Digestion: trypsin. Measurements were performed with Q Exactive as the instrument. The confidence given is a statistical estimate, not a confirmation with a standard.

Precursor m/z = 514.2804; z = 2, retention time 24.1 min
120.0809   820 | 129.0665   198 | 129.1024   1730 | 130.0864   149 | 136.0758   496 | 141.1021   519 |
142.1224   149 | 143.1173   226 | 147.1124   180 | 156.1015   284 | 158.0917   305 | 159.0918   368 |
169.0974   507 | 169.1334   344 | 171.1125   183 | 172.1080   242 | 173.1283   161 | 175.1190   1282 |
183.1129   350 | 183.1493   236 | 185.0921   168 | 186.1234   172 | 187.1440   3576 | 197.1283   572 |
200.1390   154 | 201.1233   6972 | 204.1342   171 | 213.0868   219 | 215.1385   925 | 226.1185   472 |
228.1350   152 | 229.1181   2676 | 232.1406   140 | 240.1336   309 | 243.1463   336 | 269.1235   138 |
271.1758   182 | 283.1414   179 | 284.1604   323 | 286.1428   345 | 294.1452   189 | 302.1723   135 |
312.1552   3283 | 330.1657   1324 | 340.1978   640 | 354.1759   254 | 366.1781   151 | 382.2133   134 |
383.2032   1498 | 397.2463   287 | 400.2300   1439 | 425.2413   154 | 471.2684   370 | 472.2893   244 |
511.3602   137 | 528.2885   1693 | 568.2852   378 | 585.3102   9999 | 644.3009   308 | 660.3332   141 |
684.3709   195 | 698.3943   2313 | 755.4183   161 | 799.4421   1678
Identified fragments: 129.07 is int. GA; 141.10 is int. AP-CO; 143.12 is int. IG-CO; 158.09 is y1-NH3; 169.10 is int. AP; 171.11 is int. IG; 175.12 is y1; 187.14 is int. IT-CO; 197.13 is int. IT-H2O; 201.12 is a2; 215.14 is int. IT; 226.12 is int. GAP; 228.14 is int. IGG; 229.12 is b2; 232.14 is y2; 240.13 is int. APA; 283.14 is int. GGAP; 302.17 is a3; 312.16 is b3-H2O; 330.17 is b3; 383.20 is y4-NH3; 400.23 is y4; 425.24 is b4-H2O; 471.27 is y5; 528.29 is y6; 568.29 is y7-NH3; 585.31 is y7; 698.39 is y8; 799.44 is y9
Proposed sequence: DITIGGAPAGR
Est. probability: 99%
Competing matches: nothing close
Modified residues: none; Mass error: +0.4 ppm; Explained intensity: 80%; Backbone bonds with an ion: 8 of 10; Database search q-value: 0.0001; Source protein: Peptidyl-prolyl cis-trans isomerase (AA0117_g1299, A0A177DYN7); Position in protein: 9-19; Neutral mass: 1026.546 Da; Stretches of unproven order: D1-I2, P8-A9